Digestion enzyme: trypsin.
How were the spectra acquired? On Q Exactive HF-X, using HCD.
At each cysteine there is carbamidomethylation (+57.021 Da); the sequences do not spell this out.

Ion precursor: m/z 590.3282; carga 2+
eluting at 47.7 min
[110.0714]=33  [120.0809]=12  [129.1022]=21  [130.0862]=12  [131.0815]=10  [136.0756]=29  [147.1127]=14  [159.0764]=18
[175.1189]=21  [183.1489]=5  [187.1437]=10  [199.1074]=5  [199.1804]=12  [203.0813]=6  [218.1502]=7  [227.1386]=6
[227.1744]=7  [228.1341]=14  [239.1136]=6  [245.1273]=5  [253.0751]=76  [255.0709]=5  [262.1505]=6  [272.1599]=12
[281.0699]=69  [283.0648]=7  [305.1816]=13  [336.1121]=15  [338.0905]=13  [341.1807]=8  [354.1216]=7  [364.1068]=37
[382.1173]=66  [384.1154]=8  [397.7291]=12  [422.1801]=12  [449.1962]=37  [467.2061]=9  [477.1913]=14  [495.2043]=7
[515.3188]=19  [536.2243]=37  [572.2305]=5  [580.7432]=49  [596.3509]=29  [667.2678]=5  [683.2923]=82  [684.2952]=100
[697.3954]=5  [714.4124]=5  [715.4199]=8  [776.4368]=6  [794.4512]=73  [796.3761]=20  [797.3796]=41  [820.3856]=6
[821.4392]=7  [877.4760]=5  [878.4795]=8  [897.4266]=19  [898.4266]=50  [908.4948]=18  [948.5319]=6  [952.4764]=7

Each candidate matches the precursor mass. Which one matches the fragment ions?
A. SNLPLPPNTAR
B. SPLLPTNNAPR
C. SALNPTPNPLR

Answer: C
b and y ion matches: 1 for A, 2 for B and 8 for C.

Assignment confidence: 0.99
Fragment matches: y1+ at 175.1189, y5+ at 596.3509, y6+ at 697.3954, y7+ at 794.4512, y7++ at 397.7291, y8+ at 908.4948, b2+ at 159.0764, b3+ at 272.1599, y7-H2O+ at 776.4368, a2+ at 131.0815